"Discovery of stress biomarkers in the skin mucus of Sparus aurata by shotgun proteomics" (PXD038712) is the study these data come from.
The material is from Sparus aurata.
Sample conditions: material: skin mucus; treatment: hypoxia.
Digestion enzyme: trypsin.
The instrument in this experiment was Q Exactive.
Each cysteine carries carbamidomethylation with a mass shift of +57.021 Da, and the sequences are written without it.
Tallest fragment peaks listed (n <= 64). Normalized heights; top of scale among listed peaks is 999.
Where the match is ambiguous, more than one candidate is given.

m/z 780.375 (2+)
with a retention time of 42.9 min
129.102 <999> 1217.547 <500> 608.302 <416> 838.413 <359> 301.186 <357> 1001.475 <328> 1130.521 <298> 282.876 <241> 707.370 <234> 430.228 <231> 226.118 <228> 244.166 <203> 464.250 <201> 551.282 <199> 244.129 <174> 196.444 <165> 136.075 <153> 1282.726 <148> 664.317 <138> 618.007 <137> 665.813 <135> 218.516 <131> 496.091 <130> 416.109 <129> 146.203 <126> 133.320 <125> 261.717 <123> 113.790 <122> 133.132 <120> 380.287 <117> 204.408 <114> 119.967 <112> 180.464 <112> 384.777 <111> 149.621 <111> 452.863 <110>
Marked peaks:
129.102 y1-H2O
136.075 immonium Y
244.129 internal-DK
244.166 y2
301.186 y3
430.228 b4
464.250 y4
551.282 y5
608.302 y6
664.317 y12-H2O 2+
707.370 y7
838.413 y8
1001.475 y9
1130.521 y10
1217.547 y11
Match: VDKSEYMVGSYGPK
Estimated probability: 0.99
Elemental formula: C69H106N16O23S
Calculated mass: 1558.7337 Da
Matched intensity: 63%
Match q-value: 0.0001
Source protein: Rho GDP-dissociation inhibitor 1 (ARHGDIA, A0A671YPH1)
Species: Sparus aurata